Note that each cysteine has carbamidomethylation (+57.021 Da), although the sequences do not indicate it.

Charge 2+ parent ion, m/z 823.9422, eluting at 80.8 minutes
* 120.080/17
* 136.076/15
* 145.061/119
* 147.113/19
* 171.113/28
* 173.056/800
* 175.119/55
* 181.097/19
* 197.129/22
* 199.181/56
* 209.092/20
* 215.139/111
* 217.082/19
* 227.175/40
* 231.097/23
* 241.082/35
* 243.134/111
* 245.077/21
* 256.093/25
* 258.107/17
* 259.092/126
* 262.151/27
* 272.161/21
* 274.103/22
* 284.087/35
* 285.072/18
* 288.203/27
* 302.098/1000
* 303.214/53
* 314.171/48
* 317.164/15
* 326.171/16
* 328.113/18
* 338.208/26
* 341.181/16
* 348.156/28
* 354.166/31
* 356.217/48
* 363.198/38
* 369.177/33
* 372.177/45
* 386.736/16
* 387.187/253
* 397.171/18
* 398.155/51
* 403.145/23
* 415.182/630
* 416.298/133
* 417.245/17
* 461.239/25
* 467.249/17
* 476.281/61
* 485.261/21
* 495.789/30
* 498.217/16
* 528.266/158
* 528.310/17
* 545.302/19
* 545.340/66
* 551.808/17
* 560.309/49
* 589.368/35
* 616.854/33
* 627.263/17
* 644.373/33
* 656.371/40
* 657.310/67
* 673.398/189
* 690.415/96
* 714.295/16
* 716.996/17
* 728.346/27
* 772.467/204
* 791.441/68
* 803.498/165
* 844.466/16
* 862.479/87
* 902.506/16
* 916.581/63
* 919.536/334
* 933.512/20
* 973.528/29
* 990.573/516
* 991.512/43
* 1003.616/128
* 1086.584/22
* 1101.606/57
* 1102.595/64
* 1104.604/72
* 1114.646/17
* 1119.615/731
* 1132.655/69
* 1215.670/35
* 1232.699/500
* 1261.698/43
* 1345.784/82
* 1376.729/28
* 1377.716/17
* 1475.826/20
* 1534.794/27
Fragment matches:
  147.113 y1+ +K
  303.214 y2+ +R
  416.298 y3+ +L
  545.340 y4+ +E
  673.398 y5+ +Q
  772.467 y6+ +V
  386.736 y6++
  919.536 y7+ +F
  990.573 y8+ +A
  495.789 y8++
  1119.615 y9+ +E
  560.309 y9++
  1232.699 y10+ +I
  616.854 y10++
  1345.784 y11+ +I
  173.056 b1+ +(carb)-E
  302.098 b2+ +E
  415.182 b3+ +I
  528.266 b4+ +I
  657.310 b5+ +E
  728.346 b6+ +A
  528.310 y4-NH3+
  656.371 y5-NH3+
  902.506 y7-NH3+
  1101.606 y9-H2O+
  1102.595 y9-NH3+
  1215.670 y10-NH3+
  284.087 b2-H2O+
  397.171 b3-H2O+
  145.061 a1+
  274.103 a2+
  387.187 a3+
  199.181 internal II-CO
  215.139 internal EI-CO
  227.175 internal II
  243.134 internal EI
  258.107 internal QE
  314.171 internal IEA
  338.208 internal EII-H2O
  348.156 internal EAF
  356.217 internal EII
  461.239 internal IEAF
  485.261 internal EIIE
  120.080 imm(F)
Suggested sequence: (carb)-EEIIEAFVQELRK [99%]
Modified residues: carbamylation on the N-terminus | Chemical formula: C73H119N19O24 | Calculated mass: 1645.8675 Da | Explained intensity: 77% | Bond coverage: 12 of 12 | Measured neutral mass: 1645.870 Da | Residues whose order the peaks leave open: none

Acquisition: Organism(s): Homo sapiens. The sample: clinical group: histologically normal; time: adult; material: CD4+ T cells; extract: basic reversed-phase peptide fractionation; method: basic reversed-phase fractionation, LTQ Orbitrap Elite; fraction: 16. Cleavage enzyme: trypsin. Fragmentation: HCD.